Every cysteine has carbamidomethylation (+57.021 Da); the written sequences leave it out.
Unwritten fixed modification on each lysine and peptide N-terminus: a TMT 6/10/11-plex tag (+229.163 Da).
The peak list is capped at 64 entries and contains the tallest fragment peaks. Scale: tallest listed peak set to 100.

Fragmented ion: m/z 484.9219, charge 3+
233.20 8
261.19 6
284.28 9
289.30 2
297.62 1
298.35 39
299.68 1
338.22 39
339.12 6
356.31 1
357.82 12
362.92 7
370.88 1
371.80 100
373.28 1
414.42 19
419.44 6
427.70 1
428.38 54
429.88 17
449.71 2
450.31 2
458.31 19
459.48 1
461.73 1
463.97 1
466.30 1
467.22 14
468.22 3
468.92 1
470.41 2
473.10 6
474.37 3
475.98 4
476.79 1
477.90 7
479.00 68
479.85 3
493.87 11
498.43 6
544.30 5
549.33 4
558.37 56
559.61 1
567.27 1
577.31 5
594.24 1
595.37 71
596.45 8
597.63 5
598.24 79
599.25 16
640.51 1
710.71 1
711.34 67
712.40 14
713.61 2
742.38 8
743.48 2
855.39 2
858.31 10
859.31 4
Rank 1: IDHFIMEYR - high, 99%
Mods: only the fixed ones
Chemical formula: C64[13C]4H102N15[15N]O17S
Share of listed intensity explained: 84%
Cleavages seen: 6 of 8
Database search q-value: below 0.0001
From protein: FSD1-like protein (Fsd1l, Q8BYN5)
Measured neutral mass: 1451.744 Da
Order not fixed by the main ion series: I1-D2, Y8-R9
Ion assignments: b3++ at 298.35 | y2 at 338.22 | b4++ at 371.80 | b5++ at 428.38 | y6++ at 429.88 | b2 at 458.31 | b2 isotope at 459.48 | y3 at 467.22 | y3 isotope at 468.22 | precursor-H2O+++ at 479.00 | b6++ at 493.87 | y7++ at 498.43 | b7-H2O++ at 549.33 | b7++ at 558.37 | b3-H2O at 577.31 | b3 at 595.37 | b3 isotope at 596.45 | y4 at 598.24 | y4 isotope at 599.25 | y5 at 711.34 | y5 isotope at 712.40 | b4 at 742.38 | b4 isotope at 743.48 | y6 at 858.31 | y6 isotope at 859.31

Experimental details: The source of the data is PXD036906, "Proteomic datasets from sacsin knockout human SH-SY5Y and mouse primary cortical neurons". Species of origin: Mus musculus. Cleavage enzyme: trypsin. Precursors were fragmented using CID. Fragment tolerance: 0.5 m/z.